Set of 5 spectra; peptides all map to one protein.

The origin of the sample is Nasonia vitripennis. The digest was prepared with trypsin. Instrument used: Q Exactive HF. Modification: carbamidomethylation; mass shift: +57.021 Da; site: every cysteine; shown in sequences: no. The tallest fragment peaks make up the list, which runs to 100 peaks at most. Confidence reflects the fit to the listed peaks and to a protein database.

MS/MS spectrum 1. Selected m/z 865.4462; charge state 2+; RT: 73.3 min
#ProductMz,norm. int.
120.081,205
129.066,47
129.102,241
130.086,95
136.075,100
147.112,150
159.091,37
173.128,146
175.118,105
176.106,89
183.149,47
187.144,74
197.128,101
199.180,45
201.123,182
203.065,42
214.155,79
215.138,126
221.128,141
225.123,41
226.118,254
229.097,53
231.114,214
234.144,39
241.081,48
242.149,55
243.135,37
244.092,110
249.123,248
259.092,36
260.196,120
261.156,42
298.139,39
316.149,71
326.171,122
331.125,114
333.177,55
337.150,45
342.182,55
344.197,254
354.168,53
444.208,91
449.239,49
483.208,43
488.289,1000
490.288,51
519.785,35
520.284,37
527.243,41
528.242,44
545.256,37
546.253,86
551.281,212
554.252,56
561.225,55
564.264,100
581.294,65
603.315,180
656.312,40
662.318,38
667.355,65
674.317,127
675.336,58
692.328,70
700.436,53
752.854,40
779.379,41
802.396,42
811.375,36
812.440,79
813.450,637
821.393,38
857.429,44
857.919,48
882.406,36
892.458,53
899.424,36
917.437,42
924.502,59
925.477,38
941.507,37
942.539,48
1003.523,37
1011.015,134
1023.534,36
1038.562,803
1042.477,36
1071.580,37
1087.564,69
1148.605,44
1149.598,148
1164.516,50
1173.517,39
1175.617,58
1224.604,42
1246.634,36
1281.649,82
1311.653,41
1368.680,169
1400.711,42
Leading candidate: FTISDQPQPIDPMLK
ID confidence: 99%
Not ruled out: -
Fragment assignments: 488.289 -> y4 | 1038.562 -> y9 | 813.450 -> y7 | 226.118 -> QP internal | 344.197 -> b3-H2O | 249.123 -> b2 | 129.102 -> y1-H2O | 231.114 -> b2-H2O | 551.281 -> PQPID internal | 120.081 -> immonium F | 201.123 -> IS internal | 603.315 -> y5 | 1368.680 -> y12 | 147.112 -> y1 | 1149.598 -> y10-NH3 | 173.128 -> IS-CO internal | 221.128 -> a2 | 674.317 -> b6-H2O | 215.138 -> TI internal | 326.171 -> PID internal | 260.196 -> y2 | 331.125 -> SDQ internal | 244.092 -> DQ internal | 197.128 -> TI-H2O internal | 564.264 -> b5 | 130.086 -> y1-NH3 | 444.208 -> ISDQ internal | 546.253 -> b5-H2O | 1281.649 -> y11 | 187.144 -> TI-CO internal | 316.149 -> ISD internal | 692.328 -> b6 | 342.182 -> PML internal | 449.239 -> b4 | 1148.605 -> y10-H2O | 203.065 -> SD internal | 917.437 -> b8 | 298.139 -> ISD-H2O internal | 520.284 -> y9++ isotope | 941.507 -> y8 | 899.424 -> b8-H2O | 519.785 -> y9++

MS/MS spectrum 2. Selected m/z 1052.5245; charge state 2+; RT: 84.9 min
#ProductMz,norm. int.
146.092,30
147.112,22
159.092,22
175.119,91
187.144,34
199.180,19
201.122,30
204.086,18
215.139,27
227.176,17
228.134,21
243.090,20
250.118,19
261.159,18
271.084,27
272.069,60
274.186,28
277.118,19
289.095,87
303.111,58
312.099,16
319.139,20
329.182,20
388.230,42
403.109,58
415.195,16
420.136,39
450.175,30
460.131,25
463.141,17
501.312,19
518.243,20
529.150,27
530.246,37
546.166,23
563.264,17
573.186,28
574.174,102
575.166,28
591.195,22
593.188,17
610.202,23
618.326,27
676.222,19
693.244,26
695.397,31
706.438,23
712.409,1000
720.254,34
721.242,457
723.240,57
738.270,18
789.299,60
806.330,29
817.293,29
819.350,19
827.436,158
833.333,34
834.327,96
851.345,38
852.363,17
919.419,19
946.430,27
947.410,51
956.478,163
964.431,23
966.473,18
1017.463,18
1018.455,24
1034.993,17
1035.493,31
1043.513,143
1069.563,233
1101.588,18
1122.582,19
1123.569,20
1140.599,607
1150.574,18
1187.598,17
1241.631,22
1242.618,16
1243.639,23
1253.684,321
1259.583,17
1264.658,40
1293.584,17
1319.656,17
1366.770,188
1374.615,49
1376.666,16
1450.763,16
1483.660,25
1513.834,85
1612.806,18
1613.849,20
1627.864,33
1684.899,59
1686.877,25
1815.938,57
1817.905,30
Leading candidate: QCMGNFLIALEDPNLNVR
ID confidence: 99%
Not ruled out: -
Fragment assignments: 712.409 -> y6 | 1140.599 -> y10 | 721.242 -> b6-NH3 | 1253.684 -> y11 | 1069.563 -> y9 | 1366.770 -> y12 | 956.478 -> y8 | 827.436 -> y7 | 1043.513 -> p-H2O++ | 574.174 -> b5-NH3 | 834.327 -> b7-NH3 | 175.119 -> y1 | 289.095 -> b2 | 1513.834 -> y13 | 272.069 -> b2-NH3 | 1684.899 -> y15 | 403.109 -> b3-NH3 | 303.111 -> MGN internal | 1815.938 -> y16 | 947.410 -> b8-NH3 | 1374.615 -> b12-H2O | 388.230 -> y3 | 420.136 -> b3 | 851.345 -> b7 | 720.254 -> b6-H2O | 1627.864 -> y14 | 274.186 -> y2 | 573.186 -> b5-H2O | 946.430 -> b8-H2O | 271.084 -> b2-H2O | 460.131 -> b4-NH3 | 1018.455 -> b9-NH3 | 964.431 -> b8 | 591.195 -> b5 | 228.134 -> NL internal | 1123.569 -> y10-NH3 | 319.139 -> GNF internal | 501.312 -> y4 | 1122.582 -> y10-H2O | 199.180 -> LI-CO internal | 261.159 -> FL internal | 1017.463 -> b9-H2O | 738.270 -> b6 | 1259.583 -> b11-H2O | 227.176 -> LI internal | 463.141 -> CMGN internal

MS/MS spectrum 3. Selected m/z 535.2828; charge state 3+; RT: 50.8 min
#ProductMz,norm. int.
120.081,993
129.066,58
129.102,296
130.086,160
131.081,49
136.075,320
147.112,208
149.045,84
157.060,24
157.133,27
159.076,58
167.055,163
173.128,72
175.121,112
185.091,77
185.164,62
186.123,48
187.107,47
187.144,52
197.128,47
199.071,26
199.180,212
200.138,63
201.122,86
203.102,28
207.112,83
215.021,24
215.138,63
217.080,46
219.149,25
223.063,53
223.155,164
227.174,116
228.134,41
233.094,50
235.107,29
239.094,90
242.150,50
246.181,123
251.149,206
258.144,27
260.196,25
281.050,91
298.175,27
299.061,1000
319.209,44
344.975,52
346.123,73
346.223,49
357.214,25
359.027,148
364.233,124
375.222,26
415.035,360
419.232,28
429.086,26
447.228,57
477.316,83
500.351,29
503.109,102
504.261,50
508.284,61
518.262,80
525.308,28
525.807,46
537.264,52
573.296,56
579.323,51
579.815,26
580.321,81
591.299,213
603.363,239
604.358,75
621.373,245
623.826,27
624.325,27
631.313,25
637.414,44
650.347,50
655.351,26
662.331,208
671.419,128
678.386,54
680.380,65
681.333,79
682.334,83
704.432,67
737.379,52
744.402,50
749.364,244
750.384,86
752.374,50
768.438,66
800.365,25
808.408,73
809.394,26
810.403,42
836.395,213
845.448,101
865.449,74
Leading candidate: HIILGSFSSASEEVK
ID confidence: 99%
Not ruled out: -
Fragment assignments: 120.081 -> immonium F | 129.102 -> y1-H2O | 621.373 -> b6 | 749.364 -> y7 | 603.363 -> b6-H2O | 591.299 -> y5 | 836.395 -> y8 | 662.331 -> y6 | 147.112 -> y1 | 251.149 -> b2 | 223.155 -> a2 | 130.086 -> y1-NH3 | 364.233 -> b3 | 246.181 -> y2 | 477.316 -> b4 | 346.123 -> SEE internal | 768.438 -> b7 | 504.261 -> y4 | 346.223 -> b3-H2O | 419.232 -> b8-H2O++ | 258.144 -> LGS internal | 375.222 -> y3 | 357.214 -> y3-H2O

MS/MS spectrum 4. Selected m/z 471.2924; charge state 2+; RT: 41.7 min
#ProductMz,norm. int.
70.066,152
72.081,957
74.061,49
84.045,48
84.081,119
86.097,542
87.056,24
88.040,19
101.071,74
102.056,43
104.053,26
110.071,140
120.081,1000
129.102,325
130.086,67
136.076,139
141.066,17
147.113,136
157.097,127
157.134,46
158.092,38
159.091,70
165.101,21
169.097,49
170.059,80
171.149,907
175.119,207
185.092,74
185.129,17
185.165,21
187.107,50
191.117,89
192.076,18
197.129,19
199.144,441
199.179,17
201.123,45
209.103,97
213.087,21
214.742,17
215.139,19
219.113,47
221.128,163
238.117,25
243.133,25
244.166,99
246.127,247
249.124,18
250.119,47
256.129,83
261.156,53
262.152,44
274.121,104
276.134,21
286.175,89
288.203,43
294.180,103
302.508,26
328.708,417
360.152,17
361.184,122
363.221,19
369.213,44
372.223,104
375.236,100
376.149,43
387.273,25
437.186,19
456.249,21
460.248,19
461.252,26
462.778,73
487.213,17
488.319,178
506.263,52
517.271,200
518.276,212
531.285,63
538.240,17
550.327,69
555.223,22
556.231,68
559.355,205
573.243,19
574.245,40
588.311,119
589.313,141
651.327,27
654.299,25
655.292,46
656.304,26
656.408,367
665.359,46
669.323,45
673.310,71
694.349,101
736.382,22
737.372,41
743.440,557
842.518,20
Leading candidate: VVSPALISR
ID confidence: 99%
Not ruled out: -
Fragment assignments: 72.081 -> immonium V | 171.149 -> a2 | 743.440 -> y7 | 86.097 -> immonium L/I | 199.144 -> b2 | 328.708 -> y6++ | 656.408 -> y6 | 175.119 -> y1 | 559.355 -> y5 | 488.319 -> y4 | 70.066 -> immonium P | 157.097 -> SP-CO internal | 372.223 -> y7++ | 375.236 -> y3 | 286.175 -> b3 | 256.129 -> SPA internal | 185.092 -> SP internal | 462.778 -> p-NH3++ | 187.107 -> VS internal | 169.097 -> PA internal | 157.134 -> AL-CO internal | 201.123 -> IS internal | 369.213 -> SPAL internal | 262.152 -> y2 | 158.092 -> y1-NH3 | 238.117 -> SPA-H2O internal | 363.221 -> y7-H2O++ | 185.129 -> AL internal

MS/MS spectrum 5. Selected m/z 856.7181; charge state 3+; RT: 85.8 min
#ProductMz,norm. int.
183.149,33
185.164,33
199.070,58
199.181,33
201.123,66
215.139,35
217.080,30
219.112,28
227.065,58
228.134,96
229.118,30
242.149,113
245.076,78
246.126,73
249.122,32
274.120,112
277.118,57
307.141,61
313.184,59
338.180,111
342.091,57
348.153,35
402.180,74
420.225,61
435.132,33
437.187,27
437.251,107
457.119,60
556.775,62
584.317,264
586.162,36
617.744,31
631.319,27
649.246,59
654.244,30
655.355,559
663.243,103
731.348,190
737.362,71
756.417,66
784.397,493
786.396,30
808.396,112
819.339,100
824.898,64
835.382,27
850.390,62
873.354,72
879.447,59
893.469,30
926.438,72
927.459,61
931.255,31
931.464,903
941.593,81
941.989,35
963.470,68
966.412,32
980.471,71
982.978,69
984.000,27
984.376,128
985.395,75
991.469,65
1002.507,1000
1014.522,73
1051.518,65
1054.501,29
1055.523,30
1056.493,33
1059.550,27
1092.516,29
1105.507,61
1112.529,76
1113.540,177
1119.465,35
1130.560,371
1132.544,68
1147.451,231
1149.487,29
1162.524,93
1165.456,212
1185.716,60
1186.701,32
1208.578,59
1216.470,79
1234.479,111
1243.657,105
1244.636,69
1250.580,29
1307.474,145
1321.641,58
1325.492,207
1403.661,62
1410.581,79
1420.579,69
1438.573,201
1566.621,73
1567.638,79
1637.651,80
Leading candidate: EDDDELREYCLQAFEAFVYR
ID confidence: 99%
Not ruled out: -
Fragment assignments: 1002.507 -> y8 | 931.464 -> y7 | 655.355 -> y5 | 784.397 -> y6 | 1130.560 -> y9 | 584.317 -> y4 | 1147.451 -> b9-H2O | 1165.456 -> b9 | 1325.492 -> b10 | 1438.573 -> b11 | 1113.540 -> y9-NH3 | 1307.474 -> b10-H2O | 984.376 -> b8-H2O | 242.149 -> LQ internal | 274.120 -> CL internal | 338.180 -> y2 | 437.251 -> y3 | 1243.657 -> y10 | 663.243 -> b10++ | 819.339 -> b13++ | 1162.524 -> y18++ | 1637.651 -> b13 | 1410.581 -> a11 | 245.076 -> b2 | 402.180 -> CLQ internal | 1566.621 -> b12 | 246.126 -> CL-CO internal | 873.354 -> b7 | 926.438 -> y14++ | 1420.579 -> b11-H2O | 982.978 -> y15++ | 556.775 -> y9-H2O++ | 1403.661 -> y11 | 420.225 -> y3-NH3 | 457.119 -> b4-H2O | 313.184 -> LQA internal | 227.065 -> b2-H2O | 277.118 -> FE internal | 342.091 -> b3-H2O | 586.162 -> b5-H2O | 348.153 -> AFE internal | 249.122 -> FE-CO internal | 217.080 -> a2 | 654.244 -> b10-H2O++ | 219.112 -> AF internal | 437.187 -> b7++

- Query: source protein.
  TATA-binding protein interacting (TIP20) domain-containing protein (A0A7M7G789).

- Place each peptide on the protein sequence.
  EDDDELREYCLQAFEAFVYR (264-283), VVSPALISR (375-383), HIILGSFSSASEEVK (857-871), FTISDQPQPIDPMLK (994-1008), QCMGNFLIALEDPNLNVR (1009-1026).

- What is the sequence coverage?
  They cover 6% of the protein, 77 of its 1236 residues.